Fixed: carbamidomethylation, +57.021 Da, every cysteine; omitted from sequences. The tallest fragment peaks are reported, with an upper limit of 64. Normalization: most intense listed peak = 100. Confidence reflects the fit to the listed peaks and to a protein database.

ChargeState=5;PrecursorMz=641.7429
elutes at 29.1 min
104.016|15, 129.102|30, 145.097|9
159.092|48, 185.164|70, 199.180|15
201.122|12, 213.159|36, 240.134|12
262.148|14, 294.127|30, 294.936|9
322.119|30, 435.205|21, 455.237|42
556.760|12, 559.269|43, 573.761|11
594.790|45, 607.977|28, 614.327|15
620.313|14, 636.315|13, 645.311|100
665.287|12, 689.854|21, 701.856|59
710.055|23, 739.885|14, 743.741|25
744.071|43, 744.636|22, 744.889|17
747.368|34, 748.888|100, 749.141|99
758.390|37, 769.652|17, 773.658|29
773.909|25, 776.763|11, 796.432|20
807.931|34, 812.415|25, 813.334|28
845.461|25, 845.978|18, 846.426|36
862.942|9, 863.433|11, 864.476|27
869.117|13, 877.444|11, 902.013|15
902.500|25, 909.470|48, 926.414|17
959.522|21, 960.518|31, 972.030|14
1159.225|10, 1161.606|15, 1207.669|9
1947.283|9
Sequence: IVSGKDYNVTANSKLVIITAGARQQEGESR (0.90)
Modified residues: none
Molecular formula: C136H230N42O47
Calculated monoisotopic mass: 3203.6899 Da
Error: -3.7 ppm
Backbone bonds with an ion: 14 of 29
Protein match: L-lactate dehydrogenase A chain (LDHA, P00338)
Position in protein: 77-106
Order taken from the database: I1-V2, S3-D6, Y7-N8, A11-N12, S13-K14, G21-E28, S29-R30
Identified fragments:
| m/z | ion |
|---|---|
| 185.164 | a2 |
| 213.159 | b2 |
| 262.148 | y2 |
| 559.269 | y10++ |
| 594.790 | y11++ |
| 636.315 | y12-H2O++ |
| 645.311 | y12++ |
| 701.856 | y13++ |
| 710.055 | y20+++ |
| 743.741 | y21+++ |
| 744.071 | y21+++ isotope |
| 758.390 | y14++ |
| 776.763 | y22+++ |
| 807.931 | y15++ |
| 845.461 | b16++ |
| 864.476 | y16++ |
| 869.117 | y24+++ |
| 877.444 | b8 |
| 902.013 | b17++ |
| 972.030 | y18++ |

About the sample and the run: The biological source of the sample is Homo sapiens. The proteins underwent trypsin digestion. MS/MS fragmentation: HCD.